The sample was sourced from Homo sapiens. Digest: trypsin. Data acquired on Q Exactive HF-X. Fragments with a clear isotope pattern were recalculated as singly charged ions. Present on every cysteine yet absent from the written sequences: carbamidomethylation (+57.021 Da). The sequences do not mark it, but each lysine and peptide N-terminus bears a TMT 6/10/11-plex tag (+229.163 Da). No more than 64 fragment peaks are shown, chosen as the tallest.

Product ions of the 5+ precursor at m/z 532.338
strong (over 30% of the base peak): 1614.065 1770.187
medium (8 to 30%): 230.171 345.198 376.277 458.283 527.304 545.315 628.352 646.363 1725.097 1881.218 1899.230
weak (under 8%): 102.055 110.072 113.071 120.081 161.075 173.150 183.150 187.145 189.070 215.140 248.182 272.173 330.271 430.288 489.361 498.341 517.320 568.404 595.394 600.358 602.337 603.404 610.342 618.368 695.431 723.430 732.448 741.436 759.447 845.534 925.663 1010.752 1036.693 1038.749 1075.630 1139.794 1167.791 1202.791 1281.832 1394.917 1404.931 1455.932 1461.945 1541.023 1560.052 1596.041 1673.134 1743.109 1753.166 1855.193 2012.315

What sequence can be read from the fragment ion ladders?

At charge 5+, a precursor m/z of 532.338 gives a neutral mass of 2656.654 Da.

From the C-terminus, the y series, with water plus one proton (19.018) as its origin:
y1 376.277: +357.259 = K(+229.16)
y2 489.361: +113.084 = L/I
y3 603.404: +114.043 = N
y4 732.448: +129.044 = E
y5 845.534: +113.086 = L/I
y6 1202.791: +357.257 = K(+229.16)
y7 1560.052: +357.261 = K(+229.16)
y8 1673.134: +113.082 = L/I
y9 1770.187: +97.053 = P
y10 1899.230: +129.043 = E
y11 2012.315: +113.085 = L/I
From the last y ion up to MH+: 645.35 = a stretch of undetermined residues

b ladder (N-terminus first), start = proton (1.007):
b1 345.198: +344.191 = D with the terminal +229.16
b2 458.283: +113.085 = L/I
b3 545.315: +87.032 = S
b4 646.363: +101.048 = T
b5 759.447: +113.084 = L/I

It matches DLSTIEPLKKLENLK, which is 2656.655 Da by calculation. The ladders do not distinguish L from I.

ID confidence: 99%
Peak assignments: 102.06 = imm. E, 187.15 = int(TI-CO), 215.14 = int(TI), 230.17 = tag ion, 345.20 = b1, 376.28 = y1, 430.29 = a2, 458.28 = b2, 489.36 = y2, 517.32 = a3, 527.30 = b3-H2O, 545.32 = b3, 568.40 = int(PLK), 603.40 = y3, 618.37 = a4, 628.35 = b4-H2O, 646.36 = b4, 732.45 = y4, 741.44 = b5-H2O, 759.45 = b5, 845.53 = y5, 925.66 = int(PLKK), 1038.75 = int(PLKKL), 1167.79 = int(PLKKLE), 1202.79 = y6, 1560.05 = y7, 1673.13 = y8, 1753.17 = y9-NH3, 1770.19 = y9, 1881.22 = y10-H2O, 1899.23 = y10, 2012.32 = y11